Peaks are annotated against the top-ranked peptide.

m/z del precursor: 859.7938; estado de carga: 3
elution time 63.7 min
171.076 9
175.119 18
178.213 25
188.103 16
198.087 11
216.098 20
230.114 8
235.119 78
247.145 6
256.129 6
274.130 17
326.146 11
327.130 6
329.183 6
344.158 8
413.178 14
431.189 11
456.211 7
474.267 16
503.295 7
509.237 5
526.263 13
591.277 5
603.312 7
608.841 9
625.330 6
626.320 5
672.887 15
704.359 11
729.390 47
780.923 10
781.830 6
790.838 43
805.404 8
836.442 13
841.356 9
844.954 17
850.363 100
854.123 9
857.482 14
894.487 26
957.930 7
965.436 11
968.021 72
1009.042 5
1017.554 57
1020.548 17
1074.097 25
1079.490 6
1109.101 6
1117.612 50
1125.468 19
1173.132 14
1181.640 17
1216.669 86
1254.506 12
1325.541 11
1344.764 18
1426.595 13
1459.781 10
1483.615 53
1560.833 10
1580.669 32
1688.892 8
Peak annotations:
y1: 175.119
y4: 503.295
y6: 729.390
y7: 857.482
y8: 1020.548
y10: 1216.669
y10(2+): 608.841
y11: 1344.764
y11(2+): 672.887
y12: 1459.781
y13: 1560.833
y13(2+): 780.923
y14: 1688.892
y14(2+): 844.954
y15(2+): 894.487
y16(2+): 968.021
y18(2+): 1074.097
y19(2+): 1117.612
y20(2+): 1181.640
b2: 216.098
b3: 344.158
b4: 431.189
y14-NH3(2+): 836.442
y17-NH3(2+): 1009.042
y19-NH3(2+): 1109.101
y20-NH3(2+): 1173.132
b2-H2O: 198.087
b3-H2O: 326.146
b3-NH3: 327.130
b4-H2O: 413.178
b5-H2O: 526.263
b6-H2O: 625.330
b6-NH3: 626.320
a2: 188.103
parent-NH3(3+): 854.123
int. TQ: 230.114
int. VF: 247.145
int. QSL: 329.183
int. PEQT: 456.211
Top candidate: NTQSLVFVQTDKPVYKPEQTVR
Probability: 99%
Modified residues: none; Molecular formula: C115H185N31O36; Mass error: -0.1 ppm; Share of listed intensity explained: 54%; Cleavages seen: 15 of 21; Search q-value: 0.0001

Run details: The sample was obtained from Macaca mulatta. Sample details: material: depleted plasma; health: cortical injury of primary motor cortex; time: 14 days after injury (before second infusion). Proteins were digested with trypsin. Instrument = Orbitrap Fusion Lumos; fragmentation = HCD.